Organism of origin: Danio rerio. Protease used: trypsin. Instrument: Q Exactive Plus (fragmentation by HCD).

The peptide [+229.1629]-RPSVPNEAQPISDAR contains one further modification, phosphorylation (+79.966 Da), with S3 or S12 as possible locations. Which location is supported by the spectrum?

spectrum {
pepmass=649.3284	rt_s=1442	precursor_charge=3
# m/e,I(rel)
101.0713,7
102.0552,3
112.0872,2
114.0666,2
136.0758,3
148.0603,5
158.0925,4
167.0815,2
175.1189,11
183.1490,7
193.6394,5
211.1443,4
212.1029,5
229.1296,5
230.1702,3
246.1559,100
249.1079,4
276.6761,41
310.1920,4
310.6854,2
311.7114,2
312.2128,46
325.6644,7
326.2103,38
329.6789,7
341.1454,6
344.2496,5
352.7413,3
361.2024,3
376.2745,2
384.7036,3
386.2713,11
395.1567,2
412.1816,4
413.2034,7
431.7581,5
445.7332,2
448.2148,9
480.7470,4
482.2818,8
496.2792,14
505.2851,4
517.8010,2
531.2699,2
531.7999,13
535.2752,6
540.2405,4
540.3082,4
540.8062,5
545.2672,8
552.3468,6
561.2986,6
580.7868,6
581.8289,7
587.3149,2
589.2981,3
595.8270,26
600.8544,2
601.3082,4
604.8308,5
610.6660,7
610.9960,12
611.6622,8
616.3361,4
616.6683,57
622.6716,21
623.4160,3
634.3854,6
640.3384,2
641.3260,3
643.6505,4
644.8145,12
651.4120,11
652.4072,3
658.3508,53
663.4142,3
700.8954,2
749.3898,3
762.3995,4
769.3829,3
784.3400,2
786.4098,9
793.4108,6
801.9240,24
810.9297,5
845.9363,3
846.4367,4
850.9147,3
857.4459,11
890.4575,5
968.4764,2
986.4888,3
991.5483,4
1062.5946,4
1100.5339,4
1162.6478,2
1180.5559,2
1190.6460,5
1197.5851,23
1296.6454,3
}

The site of modification is S3; the peptide is [+229.1629]-RPS[+79.9663]VPNEAQPISDAR. The evidence from b9++ at 644.8145, y6 at 658.3508 and y11 at 1197.5851 fits S3 and not S12.

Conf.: high
Explained peaks:
mz,ion
246.1559,y2
616.6683,precursor-H3PO4+++
658.3508,y6
276.6761,b3-H3PO4++
326.2103,b4-H3PO4++
595.8270,b9-H3PO4++
801.9240,b13-H3PO4++
1197.5851,y11
496.2792,b7-H3PO4++
531.7999,b8-H3PO4++
644.8145,b9++
651.4120,b4-H3PO4
857.4459,y8
175.1189,y1
386.2713,b1
448.2148,y4
786.4098,y7
545.2672,b7++
183.1490,internal-PI-CO
325.6644,b3++
413.2034,internal-PISD
329.6789,y6++
101.0713,imm. Q
580.7868,b8++
552.3468,b3-H3PO4
341.1454,internal-PNE
561.2986,y5
229.1296,y2-NH3
212.1029,internal-PN
1190.6460,b9-H3PO4
431.7581,b6-H3PO4++
193.6394,b1++
480.7470,b6++
643.6505,precursor-NH3+++
158.0925,y1-NH3
211.1443,internal-PI
1062.5946,b8-H3PO4
540.2405,internal-PNEAQ
991.5483,b7-H3PO4
1100.5339,y10
412.1816,internal-PNEA
846.4367,b5
986.4888,y9
769.3829,y7-NH3
641.3260,y6-NH3
749.3898,b4
102.0552,imm. E
850.9147,b13++
230.1702,tag ion
384.7036,y7-H2O++
1296.6454,y12
112.0872,imm. R-NH3
1180.5559,y11-NH3
968.4764,y9-H2O
700.8954,b11-H3PO4++
640.3384,y6-H2O